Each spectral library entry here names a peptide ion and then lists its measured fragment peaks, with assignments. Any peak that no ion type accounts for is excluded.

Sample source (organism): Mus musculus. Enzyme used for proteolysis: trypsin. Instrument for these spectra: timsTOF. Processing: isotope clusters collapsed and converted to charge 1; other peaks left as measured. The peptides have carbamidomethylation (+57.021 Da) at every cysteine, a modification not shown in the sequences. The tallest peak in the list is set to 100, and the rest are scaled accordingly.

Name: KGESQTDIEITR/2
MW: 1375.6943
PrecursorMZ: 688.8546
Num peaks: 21
101.07 4 imm. Q
101.11 2 a_1
102.06 3 imm. E
158.09 3 y_1-NH3
169.10 9 b_2-NH3
175.12 10 y_1
186.12 3 b_2
276.16 2 y_2
297.15 2 b_3-H2O
315.17 5 b_3
389.25 3 y_3
518.29 2 y_4
631.38 5 y_5
679.85 4 precursor-H2O^2+
680.35 8 precursor-NH3^2+
847.45 8 y_7
975.51 3 y_8
1062.54 6 y_9
1191.58 2 y_10
1248.60 13 y_11
1376.71 100 precursor
ID confidence: confident, 99%